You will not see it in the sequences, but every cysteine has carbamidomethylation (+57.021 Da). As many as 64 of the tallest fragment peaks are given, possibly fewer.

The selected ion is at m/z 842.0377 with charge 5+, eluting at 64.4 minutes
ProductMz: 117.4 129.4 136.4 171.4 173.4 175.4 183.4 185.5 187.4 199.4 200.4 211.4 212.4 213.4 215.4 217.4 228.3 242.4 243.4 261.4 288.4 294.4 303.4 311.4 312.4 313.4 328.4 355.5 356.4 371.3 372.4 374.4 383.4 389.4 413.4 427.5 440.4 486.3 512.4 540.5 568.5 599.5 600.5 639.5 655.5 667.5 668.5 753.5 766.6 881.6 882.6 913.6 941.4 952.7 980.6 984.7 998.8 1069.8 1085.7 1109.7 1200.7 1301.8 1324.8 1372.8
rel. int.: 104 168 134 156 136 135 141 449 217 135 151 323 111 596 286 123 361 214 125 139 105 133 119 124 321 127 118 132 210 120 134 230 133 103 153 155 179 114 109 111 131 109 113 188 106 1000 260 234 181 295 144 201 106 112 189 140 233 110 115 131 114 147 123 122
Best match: VQQAIDTITLLQMEIEELKEKNNSLSQEVQNAQHQR
P(correct): 99%
Other candidates: none
Modifications: none
Formula: C177H297N53O63S
Error: +3.2 ppm
Bond coverage: 17 of 35
From protein: Cell division protein ZapB (zapB, P0AF38)
Species: Escherichia coli
Observed mass: 4205.152 Da
Order not shown by the fragments: V1-Q2, T7-L18, K19-E20, K21-L25, S26-Q27
Ions assigned: 175.4 (y1), 200.4 (a2), 228.3 (b2), 303.4 (y2), 328.4 (a3 or b6 2+), 356.4 (b3), 427.5 (b4), 440.4 (y3), 540.5 (b5), 568.5 (y4), 639.5 (y5), 655.5 (b6), 753.5 (y6), 881.6 (y7), 882.6 (y7 isotope), 941.4 (y16 2+), 952.7 (b9-H2O), 980.6 (y8), 1069.8 (y18 2+), 1109.7 (y9), 1324.8 (y11)

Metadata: The biological source of the sample is Escherichia coli. The sample: material: cell pellet; medium: Mueller-Hinton II broth; time: overnight culture. Proteins were subjected to digestion with trypsin. MS2 spectra: HCD, acquired on Orbitrap Fusion Lumos. Fragments were measured at unit resolution, so match them within 0.5 m/z.